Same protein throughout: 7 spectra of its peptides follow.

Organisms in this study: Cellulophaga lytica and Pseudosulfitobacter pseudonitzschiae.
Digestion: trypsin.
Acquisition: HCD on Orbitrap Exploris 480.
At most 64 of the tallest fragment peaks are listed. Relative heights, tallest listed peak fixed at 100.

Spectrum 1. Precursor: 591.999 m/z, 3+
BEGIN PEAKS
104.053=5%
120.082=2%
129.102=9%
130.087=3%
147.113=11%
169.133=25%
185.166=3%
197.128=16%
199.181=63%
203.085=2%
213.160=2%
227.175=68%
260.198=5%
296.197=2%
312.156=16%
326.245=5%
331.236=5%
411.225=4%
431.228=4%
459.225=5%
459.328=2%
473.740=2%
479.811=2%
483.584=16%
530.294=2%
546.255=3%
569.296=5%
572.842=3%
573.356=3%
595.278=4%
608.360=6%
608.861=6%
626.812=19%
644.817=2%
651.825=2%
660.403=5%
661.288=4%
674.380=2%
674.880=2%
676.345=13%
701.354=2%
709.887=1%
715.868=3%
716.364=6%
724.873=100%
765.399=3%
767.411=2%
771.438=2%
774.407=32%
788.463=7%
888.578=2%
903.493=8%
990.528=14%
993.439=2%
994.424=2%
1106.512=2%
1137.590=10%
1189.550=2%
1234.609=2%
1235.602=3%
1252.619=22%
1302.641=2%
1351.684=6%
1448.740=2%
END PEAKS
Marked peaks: 147.113 y(1) | 260.198 y(2) | 331.236 y(3) | 459.328 y(4) | 660.403 y(6) | 788.463 y(7) | 903.493 y(8) | 990.528 y(9) | 1137.590 y(10) | 569.296 y(10)(2+) | 1252.619 y(11) | 626.812 y(11)(2+) | 1351.684 y(12) | 676.345 y(12)(2+) | 1448.740 y(13) | 724.873 y(13)(2+) | 483.584 y(13)(3+) | 774.407 y(14)(2+) | 227.175 b(2) | 326.245 b(3) | 129.102 y(1)-H2O | 130.087 y(1)-NH3 | 771.438 y(7)-NH3 | 1234.609 y(11)-H2O | 1235.602 y(11)-NH3 | 715.868 y(13)-H2O(2+) | 716.364 y(13)-NH3(2+) | 765.399 y(14)-H2O(2+) | 199.181 a(2) | 169.133 int VP-CO | 185.166 int IV-CO | 197.128 int VP | 213.160 int IV | 296.197 int VPV | 312.156 int PVD | 411.225 int VPVD | 459.225 int PVDF | 546.255 int PVDFS | 120.082 imm(F)
Proposed peptide: IIVPVDFSDQSNKALK, 0.99

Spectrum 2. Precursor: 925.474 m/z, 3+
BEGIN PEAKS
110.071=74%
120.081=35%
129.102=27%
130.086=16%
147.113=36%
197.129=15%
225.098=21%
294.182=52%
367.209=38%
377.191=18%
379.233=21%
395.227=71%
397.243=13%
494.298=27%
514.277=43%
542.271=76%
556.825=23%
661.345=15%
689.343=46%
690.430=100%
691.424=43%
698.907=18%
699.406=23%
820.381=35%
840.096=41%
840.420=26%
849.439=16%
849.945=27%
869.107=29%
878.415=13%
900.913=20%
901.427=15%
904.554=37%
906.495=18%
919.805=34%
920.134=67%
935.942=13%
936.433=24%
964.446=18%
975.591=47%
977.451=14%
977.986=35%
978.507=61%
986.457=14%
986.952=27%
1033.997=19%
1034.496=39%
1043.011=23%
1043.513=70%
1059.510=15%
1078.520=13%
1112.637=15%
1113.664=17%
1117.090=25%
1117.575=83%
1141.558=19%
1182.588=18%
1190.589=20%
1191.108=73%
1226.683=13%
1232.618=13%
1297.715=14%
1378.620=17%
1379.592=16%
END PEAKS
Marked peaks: 147.113 y(1) | 294.182 y(2) | 395.227 y(3) | 494.298 y(4) | 690.430 y(6) | 904.554 y(8) | 975.591 y(9) | 1112.637 y(10) | 556.825 y(10)(2+) | 1226.683 y(11) | 1297.715 y(12) | 698.907 y(13)(2+) | 849.439 y(16)(2+) | 1117.090 y(21)(2+) | 542.271 b(5) | 689.343 b(6) | 820.381 b(7) | 964.446 b(9) | 1378.620 b(13) | 935.942 b(18)(2+) | 986.457 b(19)(2+) | 1043.011 b(20)(2+) | 1190.589 b(23)(2+) | 129.102 y(1)-H2O | 130.086 y(1)-NH3 | 377.191 b(4)-H2O | 1059.510 b(10)-H2O | 977.451 b(19)-H2O(2+) | 1033.997 b(20)-H2O(2+) | 1034.496 b(20)-NH3(2+) | 1232.618 b(24)-NH3(2+) | 514.277 a(5) | 661.345 a(6) | 919.805 precursor-NH3(3+) | 197.129 int PV | 225.098 int SH | 397.243 int PVVT | 110.071 imm(H) | 120.081 imm(F) | 699.406 y(13)(2+) M+1 | 849.945 y(16)(2+) M+1 | 920.134 precursor-NH3(3+) M+1 | 986.952 b(19)(2+) M+1
Proposed peptide: GLSHFFMGSIGEDVANHATIPVVTFK, 0.99

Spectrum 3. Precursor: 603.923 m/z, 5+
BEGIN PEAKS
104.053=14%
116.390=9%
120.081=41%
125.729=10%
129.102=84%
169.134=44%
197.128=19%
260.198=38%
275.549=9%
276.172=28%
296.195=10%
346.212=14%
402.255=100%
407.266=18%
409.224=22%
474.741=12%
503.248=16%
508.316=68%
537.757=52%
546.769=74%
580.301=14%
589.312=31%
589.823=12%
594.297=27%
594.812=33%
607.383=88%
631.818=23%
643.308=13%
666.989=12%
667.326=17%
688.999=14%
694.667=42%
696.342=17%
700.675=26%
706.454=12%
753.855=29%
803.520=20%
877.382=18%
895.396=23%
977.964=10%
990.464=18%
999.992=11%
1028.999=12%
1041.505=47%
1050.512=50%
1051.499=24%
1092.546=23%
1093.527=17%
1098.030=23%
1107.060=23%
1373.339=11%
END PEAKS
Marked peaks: 260.198 y(2) | 407.266 y(3) | 508.316 y(4) | 607.383 y(5) | 706.454 y(6) | 402.255 y(7)(2+) | 409.224 b(7)(2+) | 474.741 b(8)(2+) | 503.248 b(9)(2+) | 1092.546 b(10) | 546.769 b(10)(2+) | 631.818 b(12)(2+) | 696.342 b(13)(2+) | 753.855 b(14)(2+) | 643.308 b(18)(3+) | 999.992 b(19)(2+) | 666.989 b(19)(3+) | 1050.512 b(20)(2+) | 700.675 b(20)(3+) | 1107.060 b(21)(2+) | 537.757 b(10)-H2O(2+) | 594.297 b(11)-H2O(2+) | 1041.505 b(20)-H2O(2+) | 1098.030 b(21)-H2O(2+) | 169.134 int PV-CO | 197.128 int PV | 276.172 int FK | 296.195 int PVV | 104.053 imm(M) | 120.081 imm(F) | 667.326 b(19)(3+) M+1
Proposed peptide: KGLSHFFMGSIGEDVANHATIPVVTFKI, 0.99

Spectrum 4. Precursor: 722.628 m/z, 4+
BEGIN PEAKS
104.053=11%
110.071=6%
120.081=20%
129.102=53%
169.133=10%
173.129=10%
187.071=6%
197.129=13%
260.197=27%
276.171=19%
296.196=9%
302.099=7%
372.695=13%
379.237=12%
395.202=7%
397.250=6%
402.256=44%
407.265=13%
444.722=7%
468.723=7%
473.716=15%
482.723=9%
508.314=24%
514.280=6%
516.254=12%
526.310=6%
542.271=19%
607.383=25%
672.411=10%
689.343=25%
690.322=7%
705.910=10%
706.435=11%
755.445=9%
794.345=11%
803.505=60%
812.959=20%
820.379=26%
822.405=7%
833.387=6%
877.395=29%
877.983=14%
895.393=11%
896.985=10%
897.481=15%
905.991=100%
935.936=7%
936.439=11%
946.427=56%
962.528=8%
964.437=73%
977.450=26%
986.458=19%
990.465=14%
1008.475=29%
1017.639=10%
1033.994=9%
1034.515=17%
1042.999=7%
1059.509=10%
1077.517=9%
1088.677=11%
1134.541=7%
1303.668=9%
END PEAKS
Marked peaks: 260.197 y(2) | 407.265 y(3) | 508.314 y(4) | 607.383 y(5) | 803.505 y(7) | 402.256 y(7)(2+) | 1017.639 y(9) | 1088.677 y(10) | 705.910 y(13)(2+) | 755.445 y(14)(2+) | 812.959 y(15)(2+) | 905.991 y(17)(2+) | 962.528 y(18)(2+) | 395.202 b(4) | 542.271 b(5) | 689.343 b(6) | 820.379 b(7) | 964.437 b(9) | 482.723 b(9)(2+) | 1077.517 b(10) | 1134.541 b(11) | 935.936 b(18)(2+) | 986.458 b(19)(2+) | 1042.999 b(20)(2+) | 896.985 y(17)-H2O(2+) | 897.481 y(17)-NH3(2+) | 946.427 b(9)-H2O | 473.716 b(9)-H2O(2+) | 1059.509 b(10)-H2O | 977.450 b(19)-H2O(2+) | 1033.994 b(20)-H2O(2+) | 514.280 a(5) | 936.439 a(9) | 169.133 int PV-CO | 187.071 int GE | 197.129 int PV | 276.171 int FK | 296.196 int PVV | 302.099 int GED | 672.411 int PVVTFK | 104.053 imm(M) | 110.071 imm(H) | 120.081 imm(F)
Proposed peptide: GLSHFFMGSIGEDVANHATIPVVTFKI, 0.99

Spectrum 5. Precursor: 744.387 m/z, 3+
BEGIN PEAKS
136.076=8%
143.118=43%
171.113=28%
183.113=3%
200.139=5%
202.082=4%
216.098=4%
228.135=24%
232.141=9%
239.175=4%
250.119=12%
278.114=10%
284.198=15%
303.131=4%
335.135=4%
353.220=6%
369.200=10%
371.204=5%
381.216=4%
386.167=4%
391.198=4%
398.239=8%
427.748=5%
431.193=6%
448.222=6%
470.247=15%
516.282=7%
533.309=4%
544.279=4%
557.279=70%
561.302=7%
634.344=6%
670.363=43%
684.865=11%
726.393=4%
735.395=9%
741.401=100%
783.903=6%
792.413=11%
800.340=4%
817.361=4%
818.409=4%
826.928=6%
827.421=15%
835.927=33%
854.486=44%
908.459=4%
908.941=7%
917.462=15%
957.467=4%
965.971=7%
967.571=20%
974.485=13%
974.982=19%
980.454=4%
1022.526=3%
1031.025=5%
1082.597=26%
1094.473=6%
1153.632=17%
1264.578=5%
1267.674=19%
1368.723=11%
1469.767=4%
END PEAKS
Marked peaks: 232.141 y(2) | 369.200 y(3) | 470.247 y(4) | 557.279 y(5) | 670.363 y(6) | 741.401 y(7) | 371.204 y(7)(2+) | 854.486 y(8) | 427.748 y(8)(2+) | 967.571 y(9) | 1082.597 y(10) | 1153.632 y(11) | 1267.674 y(12) | 634.344 y(12)(2+) | 1368.723 y(13) | 684.865 y(13)(2+) | 1469.767 y(14) | 735.395 y(14)(2+) | 792.413 y(15)(2+) | 835.927 y(16)(2+) | 917.462 y(17)(2+) | 974.485 y(18)(2+) | 1031.025 y(19)(2+) | 171.113 b(2) | 284.198 b(3) | 398.239 b(4) | 561.302 b(5) | 1264.578 b(12) | 783.903 y(15)-NH3(2+) | 826.928 y(16)-H2O(2+) | 827.421 y(16)-NH3(2+) | 908.459 y(17)-H2O(2+) | 908.941 y(17)-NH3(2+) | 965.971 y(18)-NH3(2+) | 381.216 b(4)-NH3 | 544.279 b(5)-NH3 | 143.118 a(2) | 533.309 a(5) | 200.139 int LN-CO | 202.082 int SN | 216.098 int NT | 228.135 int LN | 250.119 int NY-CO | 278.114 int NY | 303.131 int SNT | 391.198 int LNY | 136.076 imm(Y) | 974.982 y(18)(2+) M+1
Proposed peptide: GILNYSNTTNADLIAISTHGR, 0.99

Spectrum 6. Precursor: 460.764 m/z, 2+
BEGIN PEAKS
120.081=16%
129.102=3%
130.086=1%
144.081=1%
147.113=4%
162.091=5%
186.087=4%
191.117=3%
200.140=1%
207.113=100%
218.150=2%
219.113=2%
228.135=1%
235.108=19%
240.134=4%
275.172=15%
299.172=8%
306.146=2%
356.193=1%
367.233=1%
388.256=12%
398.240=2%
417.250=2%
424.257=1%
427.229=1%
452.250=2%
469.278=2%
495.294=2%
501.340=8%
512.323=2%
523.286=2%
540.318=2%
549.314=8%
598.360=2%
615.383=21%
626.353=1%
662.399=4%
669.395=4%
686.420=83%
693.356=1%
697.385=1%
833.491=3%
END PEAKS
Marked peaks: 147.113 y(1) | 218.150 y(2) | 275.172 y(3) | 388.256 y(4) | 501.340 y(5) | 615.383 y(6) | 686.420 y(7) | 833.491 y(8) | 417.250 y(8)(2+) | 235.108 b(2) | 306.146 b(3) | 129.102 y(1)-H2O | 130.086 y(1)-NH3 | 200.140 y(2)-H2O | 598.360 y(6)-NH3 | 669.395 y(7)-NH3 | 207.113 a(2) | 452.250 precursor-NH3(2+) | 186.087 int AN | 191.117 int FA-CO | 219.113 int FA | 228.135 int NL | 299.172 int ANL | 398.240 int NLLG | 120.081 imm(F)
Proposed peptide: SFANLLGAK, 0.99

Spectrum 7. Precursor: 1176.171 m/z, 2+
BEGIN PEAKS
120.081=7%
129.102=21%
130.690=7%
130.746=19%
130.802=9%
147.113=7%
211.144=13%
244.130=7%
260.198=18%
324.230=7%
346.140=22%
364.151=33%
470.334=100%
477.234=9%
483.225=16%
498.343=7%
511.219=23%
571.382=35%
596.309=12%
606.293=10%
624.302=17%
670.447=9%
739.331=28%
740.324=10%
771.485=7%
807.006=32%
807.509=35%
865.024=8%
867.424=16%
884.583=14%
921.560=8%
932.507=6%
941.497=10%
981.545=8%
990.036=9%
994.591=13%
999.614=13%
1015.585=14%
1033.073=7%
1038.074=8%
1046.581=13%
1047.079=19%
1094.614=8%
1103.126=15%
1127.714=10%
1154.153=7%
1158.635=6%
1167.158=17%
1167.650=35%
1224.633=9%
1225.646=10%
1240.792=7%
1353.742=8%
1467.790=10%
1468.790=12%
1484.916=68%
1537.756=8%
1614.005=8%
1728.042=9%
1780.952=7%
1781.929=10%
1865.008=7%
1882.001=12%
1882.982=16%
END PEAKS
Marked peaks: 147.113 y(1) | 260.198 y(2) | 470.334 y(4) | 571.382 y(5) | 670.447 y(6) | 884.583 y(8) | 999.614 y(9) | 1127.714 y(10) | 1240.792 y(11) | 1484.916 y(13) | 807.006 y(14)(2+) | 1728.042 y(15) | 994.591 y(17)(2+) | 364.151 b(3) | 511.219 b(4) | 624.302 b(5) | 739.331 b(6) | 867.424 b(7) | 1224.633 b(10) | 1780.952 b(15) | 1882.001 b(16) | 941.497 b(16)(2+) | 990.036 b(17)(2+) | 1046.581 b(18)(2+) | 1103.126 b(19)(2+) | 129.102 y(1)-H2O | 346.140 b(3)-H2O | 606.293 b(5)-H2O | 932.507 b(16)-H2O(2+) | 1038.074 b(18)-NH3(2+) | 1094.614 b(19)-NH3(2+) | 483.225 a(4) | 596.309 a(5) | 1167.158 precursor-H2O(2+) | 1167.650 precursor-NH3(2+) | 211.144 int PI | 244.130 int DK | 324.230 int PII | 477.234 int SEFL | 120.081 imm(F) | 807.509 y(14)(2+) M+1 | 1047.079 b(18)(2+) M+1 | 1225.646 b(10) M+1
Proposed peptide: FSEFLDKPFLKDLTVTPIIK, 0.99

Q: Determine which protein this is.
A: UspA domain-containing protein (Celly_2212, F0RFQ8, Cellulophaga lytica).

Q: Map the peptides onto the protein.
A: IIVPVDFSDQSNKALK (4-19), FSEFLDKPFLKDLTVTPIIK (66-85), SFANLLGAK (169-177), GILNYSNTTNADLIAISTHGR (224-244), KGLSHFFMGSIGEDVANHATIPVVTFKI (245-272), GLSHFFMGSIGEDVANHATIPVVTFK (246-271), GLSHFFMGSIGEDVANHATIPVVTFKI (246-272).

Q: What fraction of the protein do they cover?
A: Residues covered: 94; residues in the protein: 272; coverage: 35%.